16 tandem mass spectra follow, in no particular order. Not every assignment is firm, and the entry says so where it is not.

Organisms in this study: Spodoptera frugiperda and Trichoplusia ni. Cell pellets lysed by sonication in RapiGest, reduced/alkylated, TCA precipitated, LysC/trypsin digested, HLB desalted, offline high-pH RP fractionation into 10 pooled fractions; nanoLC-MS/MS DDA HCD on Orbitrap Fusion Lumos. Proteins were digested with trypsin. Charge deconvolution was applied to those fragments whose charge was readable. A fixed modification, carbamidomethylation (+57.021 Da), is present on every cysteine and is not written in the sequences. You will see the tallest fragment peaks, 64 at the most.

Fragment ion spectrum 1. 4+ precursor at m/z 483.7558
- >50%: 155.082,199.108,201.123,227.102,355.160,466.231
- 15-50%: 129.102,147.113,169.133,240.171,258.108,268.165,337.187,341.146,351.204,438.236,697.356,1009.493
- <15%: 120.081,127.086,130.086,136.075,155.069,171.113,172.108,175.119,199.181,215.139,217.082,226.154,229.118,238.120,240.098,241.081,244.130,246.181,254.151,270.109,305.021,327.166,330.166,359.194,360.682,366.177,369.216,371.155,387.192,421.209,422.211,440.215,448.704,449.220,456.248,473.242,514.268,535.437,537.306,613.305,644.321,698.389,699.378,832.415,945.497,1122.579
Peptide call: DLKPENLLLDHNM[Oxidation]HVK
ID confidence: 0.99
Modifications: oxidation on M13
Explained intensity: 22%
Bonds covered: 8 of 15
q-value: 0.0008
Order taken from the database: D1-L2, K3-N6, D10-H11, N12-H14
Peak assignments: 201.123 a2+, 129.102 y1-H2O+, 1009.493 y8+, 697.356 b6+, 147.113 y1+, 1122.579 y9+, 130.086 y1-NH3+, 448.704 y7++, 229.118 b2+, 644.321 y5+, 945.497 y8-CH4SO+, 246.181 y2+

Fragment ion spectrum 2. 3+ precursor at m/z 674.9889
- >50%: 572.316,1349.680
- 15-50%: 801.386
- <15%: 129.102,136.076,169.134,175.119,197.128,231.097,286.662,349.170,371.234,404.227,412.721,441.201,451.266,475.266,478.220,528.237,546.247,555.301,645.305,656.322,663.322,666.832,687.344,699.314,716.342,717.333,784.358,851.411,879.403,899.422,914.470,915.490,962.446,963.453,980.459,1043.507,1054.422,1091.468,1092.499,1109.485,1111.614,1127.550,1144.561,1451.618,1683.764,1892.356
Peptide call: KEICNAYTELNDPATQR
ID confidence: 0.99
Modifications: only the fixed ones
Explained intensity: 50%
Bonds covered: 12 of 16
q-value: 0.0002
Order taken from the database: K1-I3, C4-N5, T15-Q16
Peak assignments: 572.316 y5+, 801.386 y7+, 1109.485 b9+, 716.342 b6+, 879.403 b7+, 136.076 immonium Y, 687.344 y6+, 914.470 y8+, 980.459 b8+, 286.662 y5++, 1043.507 y9+, 475.266 y4+, 1144.561 y10+, 175.119 y1+, 962.446 b8-H2O+, 231.097 internal TE, 851.411 a7+, 699.314 b6-NH3+, 546.247 b9-H2O++, 404.227 y3+, 645.305 b5+, 784.358 y7-NH3+, 371.234 b3+

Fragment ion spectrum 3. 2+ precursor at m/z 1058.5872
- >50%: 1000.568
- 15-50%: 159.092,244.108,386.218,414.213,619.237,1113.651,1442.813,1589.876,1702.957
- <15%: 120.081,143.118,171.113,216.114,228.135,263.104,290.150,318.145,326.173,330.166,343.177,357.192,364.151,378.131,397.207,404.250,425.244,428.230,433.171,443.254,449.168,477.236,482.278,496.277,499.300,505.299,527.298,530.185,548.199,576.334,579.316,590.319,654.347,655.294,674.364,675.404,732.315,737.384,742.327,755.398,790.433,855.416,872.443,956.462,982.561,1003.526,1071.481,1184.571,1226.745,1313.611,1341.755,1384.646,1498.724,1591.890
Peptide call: AVGWIFTDLLPLDVATGTVK
ID confidence: 0.99
Modifications: none
Explained intensity: 71%
Bonds covered: 14 of 19
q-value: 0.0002
Protein: Nuclear protein localization protein 4 homolog isoform X1 (LOC113494870, A0A7E5VLJ8)
Order taken from the database: A1-V2, P11-L12, G17-K20
Peak assignments: 1000.568 y10+, 1589.876 y15+, 1442.813 y14+, 386.218 a4+, 1113.651 y11+, 159.092 immonium W, 244.108 internal GW, 414.213 b4+, 1702.957 y16+, 576.334 y6+, 675.404 y7+, 1226.745 y12+, 216.114 internal GW-CO, 120.081 immonium F, 1341.755 y13+, 505.299 y5+, 357.192 internal GWI, 326.173 internal PLD, 527.298 b5+, 790.433 y8+, 499.300 a5+, 404.250 y4+, 228.135 b3+, 496.277 internal PLDVA, 982.561 y10-H2O+, 171.113 b2+, 477.236 internal IFTD, 143.118 a2+, 1003.526 b9+, 674.364 b6+, 343.177 internal VGW, 364.151 internal FTD, 330.166 internal TDL

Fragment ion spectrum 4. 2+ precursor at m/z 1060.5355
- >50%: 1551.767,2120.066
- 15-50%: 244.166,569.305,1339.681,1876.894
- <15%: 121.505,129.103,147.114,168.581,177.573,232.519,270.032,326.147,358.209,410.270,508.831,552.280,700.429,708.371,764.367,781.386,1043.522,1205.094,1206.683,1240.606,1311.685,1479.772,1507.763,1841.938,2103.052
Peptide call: YPLAVRPFYTMPDPNNPK
ID confidence: 0.90
Modifications: none
Explained intensity: 85%
Bonds covered: 5 of 17
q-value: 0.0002
Order taken from the database: Y1-M11, P12-D13, P14-N15
Peak assignments: 1551.767 b13+, 2120.066 precursor+, 569.305 y5+, 1339.681 b11+, 244.166 y2+, 1876.894 b16+, 326.147 internal PNN, 358.209 y3+, 552.280 y5-NH3+, 781.386 y7+, 764.367 y7-NH3+, 1841.938 y16-H2O+, 147.114 y1+, 129.103 y1-H2O+

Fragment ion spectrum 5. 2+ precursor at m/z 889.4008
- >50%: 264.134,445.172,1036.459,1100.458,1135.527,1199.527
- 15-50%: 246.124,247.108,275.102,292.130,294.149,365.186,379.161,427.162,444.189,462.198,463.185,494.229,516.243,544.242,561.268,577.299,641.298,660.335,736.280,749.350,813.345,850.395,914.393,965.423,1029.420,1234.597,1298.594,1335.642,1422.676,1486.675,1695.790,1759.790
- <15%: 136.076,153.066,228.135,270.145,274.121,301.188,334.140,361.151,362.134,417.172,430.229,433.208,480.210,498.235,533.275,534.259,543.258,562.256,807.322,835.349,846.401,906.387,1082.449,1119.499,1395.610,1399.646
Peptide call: QYSTVVADTGDFEAM[Oxidation]K
ID confidence: 0.99
Modifications: oxidation on M15
Explained intensity: 73%
Bonds covered: 12 of 15
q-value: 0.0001
Protein: Transaldolase (LOC113508324, A0A7E5X3X2)
Order taken from the database: Q1-Y2, G10-D11, M15-K16
Peak assignments: 1135.527 y11-CH4SO+, 1100.458 y10+, 1036.459 y10-CH4SO+, 1199.527 y11+, 264.134 a2+, 1029.420 y9+, 965.423 y9-CH4SO+, 914.393 y8+, 1422.676 y14-CH4SO+, 850.395 y8-CH4SO+, 292.130 b2+, 641.298 y5+, 365.186 y3+, 1486.675 y14+, 462.198 b4-H2O+, 1234.597 y12-CH4SO+, 1298.594 y12+, 577.299 y5-CH4SO+, 813.345 y7+, 294.149 y2+, 561.268 b5-H2O+, 1335.642 y13-CH4SO+, 660.335 b6-H2O+, 275.102 b2-NH3+, 749.350 y7-CH4SO+, 463.185 b4-NH3+, 494.229 y4+, 379.161 b3+, 301.188 y3-CH4SO+, 274.121 b2-H2O+, 361.151 b3-H2O+, 562.256 b5-NH3+, 846.401 b8-H2O+, 1119.499 b11-H2O+, 1399.646 y13+, 1395.610 b13-H2O+, 1082.449 y10-H2O+, 362.134 b3-NH3+, 430.229 y4-CH4SO+, 480.210 b4+, 136.076 immonium Y

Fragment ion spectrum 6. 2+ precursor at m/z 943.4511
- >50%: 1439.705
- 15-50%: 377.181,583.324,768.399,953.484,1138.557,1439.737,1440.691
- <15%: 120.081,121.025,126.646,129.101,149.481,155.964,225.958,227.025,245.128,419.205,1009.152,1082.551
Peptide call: GGAGGFPGFGGAGGAGGAPGAGGPK
ID confidence: 0.60
Peak assignments: 1439.705 y19+, 583.324 y7+, 1138.557 y16+, 953.484 y13+, 768.399 y10+, 245.128 internal FP, 129.101 y1-H2O+, 120.081 immonium F

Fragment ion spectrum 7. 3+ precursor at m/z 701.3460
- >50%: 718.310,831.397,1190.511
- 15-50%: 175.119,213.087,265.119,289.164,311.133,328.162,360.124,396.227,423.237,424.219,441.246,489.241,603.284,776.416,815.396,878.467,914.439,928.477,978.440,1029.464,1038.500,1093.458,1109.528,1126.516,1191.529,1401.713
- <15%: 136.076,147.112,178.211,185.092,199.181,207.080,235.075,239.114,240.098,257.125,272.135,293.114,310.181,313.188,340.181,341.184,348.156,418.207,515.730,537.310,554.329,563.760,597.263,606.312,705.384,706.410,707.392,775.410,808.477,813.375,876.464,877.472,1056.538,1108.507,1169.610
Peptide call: QQAIILGTSPDM[Oxidation]IDNAENR
ID confidence: 0.99
Modifications: oxidation on M12
Explained intensity: 61%
Bonds covered: 14 of 18
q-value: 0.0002
Order taken from the database: L6-S9
Peak assignments: 718.310 y6+, 1190.511 y10+, 831.397 y7+, 603.284 y5+, 1126.516 y10-CH4SO+, 1093.458 y9+, 424.219 b4-NH3+, 311.133 b3-NH3+, 1029.464 y9-CH4SO+, 978.440 y8+, 289.164 y2+, 441.246 b4+, 914.439 y8-CH4SO+, 213.087 internal PD, 328.162 b3+, 360.124 internal PDM[Oxidation], 489.241 y4+, 175.119 y1+, 423.237 b4-H2O+, 554.329 b5+, 240.098 b2-NH3+, 257.125 b2+, 418.207 y3+, 313.188 internal QAI, 185.092 internal SP, 239.114 b2-H2O+, 272.135 y2-NH3+

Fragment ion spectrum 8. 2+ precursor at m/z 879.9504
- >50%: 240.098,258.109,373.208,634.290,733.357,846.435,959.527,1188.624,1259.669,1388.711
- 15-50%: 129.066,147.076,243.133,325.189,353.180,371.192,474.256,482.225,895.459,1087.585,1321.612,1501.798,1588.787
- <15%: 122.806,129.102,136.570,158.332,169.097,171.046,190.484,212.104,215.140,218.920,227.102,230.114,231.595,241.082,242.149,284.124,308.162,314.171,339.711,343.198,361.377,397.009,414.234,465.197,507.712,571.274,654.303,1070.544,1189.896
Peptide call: EQIEATQLIVCTPEK
ID confidence: 0.99
Modifications: only the fixed ones
Explained intensity: 82%
Bonds covered: 11 of 14
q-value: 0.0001
Protein: U5 small nuclear ribonucleoprotein 200 kDa helicase (LOC113505650, A0A7E5WTU0)
Order taken from the database: E1-Q2, P13-K15
Peak assignments: 258.109 b2+, 1188.624 y10+, 846.435 y7+, 733.357 y6+, 1259.669 y11+, 373.208 y3+, 1388.711 y12+, 959.527 y8+, 634.290 y5+, 240.098 b2-H2O+, 353.180 b3-H2O+, 1501.798 y13+, 474.256 y4+, 482.225 b4-H2O+, 243.133 internal IE, 1087.585 y9+, 371.192 b3+, 895.459 b8-H2O+, 343.198 a3+, 414.234 internal ATQL, 314.171 internal IEA, 230.114 a2+, 215.140 internal IE-CO, 241.082 b2-NH3+, 227.102 internal PE, 571.274 b5+, 129.102 y1-H2O+, 242.149 internal QI

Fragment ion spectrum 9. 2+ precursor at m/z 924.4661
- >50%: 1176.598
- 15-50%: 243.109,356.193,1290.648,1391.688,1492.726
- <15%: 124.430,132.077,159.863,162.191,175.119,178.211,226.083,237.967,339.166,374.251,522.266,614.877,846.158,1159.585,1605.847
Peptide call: NQLTTNPENTVFDAKR
ID confidence: 0.90
Modifications: none
Explained intensity: 87%
Bonds covered: 7 of 15
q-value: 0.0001
Order taken from the database: N1-Q2, P7-D13, A14-K15
Peak assignments: 1176.598 y10+, 1492.726 y13+, 1391.688 y12+, 243.109 b2+, 356.193 b3+, 1290.648 y11+, 1605.847 y14+, 374.251 y3+, 226.083 b2-NH3+, 1159.585 y10-NH3+, 175.119 y1+, 339.166 b3-NH3+

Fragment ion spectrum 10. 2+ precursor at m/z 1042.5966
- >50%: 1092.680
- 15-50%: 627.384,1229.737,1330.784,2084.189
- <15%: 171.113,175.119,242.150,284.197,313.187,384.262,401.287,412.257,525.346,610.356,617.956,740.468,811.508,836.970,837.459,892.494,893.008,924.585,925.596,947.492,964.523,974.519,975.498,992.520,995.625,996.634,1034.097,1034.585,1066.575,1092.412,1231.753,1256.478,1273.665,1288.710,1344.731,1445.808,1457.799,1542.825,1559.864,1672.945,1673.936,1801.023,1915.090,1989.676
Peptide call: VAIQLNDTHPALAIPELLR
ID confidence: 0.99
Modifications: none
Explained intensity: 93%
Bonds covered: 15 of 18
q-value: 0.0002
Order taken from the database: V1-A2, P15-E16
Peak assignments: 1092.680 y10+, 2084.189 precursor+, 627.384 y5+, 1229.737 y11+, 1330.784 y12+, 1559.864 y14+, 1445.808 y13+, 811.508 y7+, 992.520 b9+, 964.523 a9+, 1673.936 y15+ isotope, 242.150 internal IQ, 412.257 b4+, 175.119 y1+, 284.197 b3+, 1457.799 b14+, 1672.945 y15+, 740.468 y6+, 610.356 y5-NH3+, 892.494 y16-NH3++, 1344.731 b13+, 974.519 b9-H2O+, 313.187 internal AIQ, 171.113 b2+, 401.287 y3+, 996.634 y9+ isotope, 975.498 b9-NH3+, 925.596 y8+ isotope, 924.585 y8+, 837.459 b8-H2O+, 995.625 y9+, 836.970 y15++, 1542.825 y14-NH3+, 384.262 y3-NH3+, 1801.023 y16+, 1034.097 precursor-NH3++, 525.346 b5+

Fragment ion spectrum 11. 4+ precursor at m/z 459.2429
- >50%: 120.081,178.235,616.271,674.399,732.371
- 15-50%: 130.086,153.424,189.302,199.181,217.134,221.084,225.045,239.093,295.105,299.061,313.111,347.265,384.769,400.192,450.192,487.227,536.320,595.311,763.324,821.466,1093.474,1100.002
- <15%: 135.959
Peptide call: SERNEFLLLHAFTEK
ID confidence: 0.90
Modifications: none
Explained intensity: 37%
Bonds covered: 5 of 14
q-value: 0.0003
Order taken from the database: S1-N4, A11-K15
Peak assignments: 120.081 immonium F, 732.371 y6+, 616.271 b5+, 487.227 b4+, 536.320 y9++, 595.311 y5+, 130.086 y1-NH3+

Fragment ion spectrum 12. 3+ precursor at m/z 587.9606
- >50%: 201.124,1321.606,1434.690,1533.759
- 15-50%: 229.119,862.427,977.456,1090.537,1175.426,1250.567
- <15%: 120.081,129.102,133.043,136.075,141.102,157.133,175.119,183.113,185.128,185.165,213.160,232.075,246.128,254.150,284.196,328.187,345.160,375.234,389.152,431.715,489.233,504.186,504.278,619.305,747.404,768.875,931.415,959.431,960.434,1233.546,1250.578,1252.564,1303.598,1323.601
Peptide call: DLVLACLDDKDESIR
ID confidence: 0.99
Modifications: only the fixed ones
Explained intensity: 91%
Bonds covered: 12 of 14
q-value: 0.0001
Order taken from the database: D1-L2, S13-I14
Peak assignments: 1321.606 y11+, 1434.690 y12+, 201.124 a2+, 1533.759 y13+, 1250.567 y10+, 229.119 b2+, 1090.537 y9+, 977.456 y8+, 862.427 y7+, 747.404 y6+, 328.187 b3+, 504.278 y4+, 619.305 y5+, 185.165 internal LV-CO, 345.160 internal LAC, 213.160 internal LV, 232.075 internal AC, 133.043 immonium C(cam), 175.119 y1+, 375.234 y3+, 1233.546 y10-NH3+, 1303.598 y11-H2O+, 157.133 internal LA-CO, 185.128 internal LA, 389.152 internal CLD, 960.434 y8-NH3+, 431.715 y7++, 489.233 y8++, 284.196 internal VLA

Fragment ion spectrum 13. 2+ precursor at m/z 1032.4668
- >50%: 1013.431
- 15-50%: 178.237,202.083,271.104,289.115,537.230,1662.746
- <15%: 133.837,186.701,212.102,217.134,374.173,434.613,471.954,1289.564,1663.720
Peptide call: SNSLPFEYIPDFSDMSSK
ID confidence: 0.90
Modifications: none
Explained intensity: 73%
Bonds covered: 5 of 17
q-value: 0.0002
Order taken from the database: S1-N2, P5-E7, Y8-I9, P10-K18
Peak assignments: 1013.431 y9+, 271.104 b3-H2O+, 1662.746 y14+, 289.115 b3+, 202.083 b2+, 374.173 internal PFE, 1289.564 y11+

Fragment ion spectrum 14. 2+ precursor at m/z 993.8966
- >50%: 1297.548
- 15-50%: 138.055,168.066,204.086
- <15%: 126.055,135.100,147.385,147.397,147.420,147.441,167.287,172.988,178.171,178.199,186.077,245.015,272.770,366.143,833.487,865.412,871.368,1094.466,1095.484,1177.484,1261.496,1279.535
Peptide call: DSEDSRDHSSSSSSSSSSR
ID confidence: 0.60
Peak assignments: 1297.548 y13+, 1279.535 y13-H2O+, 871.368 y9+

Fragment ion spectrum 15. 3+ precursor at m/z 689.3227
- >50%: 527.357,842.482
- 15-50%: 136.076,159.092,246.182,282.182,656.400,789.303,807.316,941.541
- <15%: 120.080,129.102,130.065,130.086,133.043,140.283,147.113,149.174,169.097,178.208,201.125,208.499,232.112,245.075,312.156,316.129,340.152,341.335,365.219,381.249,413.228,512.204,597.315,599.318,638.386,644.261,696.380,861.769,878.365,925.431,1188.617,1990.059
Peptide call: EDIGDNYASCVWEPAIVK
ID confidence: 0.99
Modifications: only the fixed ones
Explained intensity: 85%
Bonds covered: 10 of 17
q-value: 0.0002
Order taken from the database: E1-D2, I3-N6, S9-C10, P14-I16
Peak assignments: 842.482 y7+, 527.357 y5+, 807.316 b7+, 941.541 y8+, 159.092 immonium W, 656.400 y6+, 789.303 b7-H2O+, 136.076 immonium Y, 246.182 y2+, 282.182 internal PAI, 381.249 internal PAIV, 133.043 immonium C(cam), 169.097 internal PA, 644.261 b6+, 638.386 y6-H2O+, 147.113 y1+, 878.365 b8+, 1188.617 y10+, 245.075 b2+, 316.129 internal WE, 512.204 b5-H2O+, 413.228 y7-NH3++, 340.152 b3-H2O+, 130.086 y1-NH3+, 129.102 y1-H2O+

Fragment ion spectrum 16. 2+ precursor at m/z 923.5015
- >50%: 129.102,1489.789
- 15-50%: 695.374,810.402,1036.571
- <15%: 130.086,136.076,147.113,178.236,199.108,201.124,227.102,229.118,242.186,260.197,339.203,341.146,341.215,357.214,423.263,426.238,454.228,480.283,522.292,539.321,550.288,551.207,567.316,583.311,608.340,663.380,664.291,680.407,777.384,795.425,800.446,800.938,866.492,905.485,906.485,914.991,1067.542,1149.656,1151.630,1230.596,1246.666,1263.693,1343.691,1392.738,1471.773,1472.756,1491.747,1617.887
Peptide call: DLKPENLLIDSQGYLK
ID confidence: 0.99
Modifications: none
Explained intensity: 90%
Bonds covered: 13 of 15
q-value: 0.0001
Protein: cAMP-dependent protein kinase (LOC118276269, A0A9R0EQG0)
Order taken from the database: D1-L2
Peak assignments: 1489.789 y13+, 129.102 y1-H2O+, 1036.571 y9+, 695.374 y6+, 810.402 y7+, 1617.887 y14+, 567.316 b10-H2O++, 454.228 internal PENL, 201.124 a2+, 1263.693 y11+, 1149.656 y10+, 341.146 internal PEN, 1472.756 y13-NH3+, 1392.738 y12+, 260.197 y2+, 480.283 y4+, 147.113 y1+, 227.102 internal PE, 1471.773 y13-H2O+, 242.186 y2-H2O+, 136.076 immonium Y, 800.446 y14-H2O++, 423.263 y3+, 608.340 y5+, 1151.630 b10+, 800.938 y14-NH3++, 906.485 b8-NH3+, 914.991 precursor-NH3++, 357.214 b3+, 339.203 b3-H2O+, 130.086 y1-NH3+, 583.311 b5+, 229.118 b2+, 905.485 y8-H2O+, 199.108 internal PE-CO, 1246.666 y11-NH3+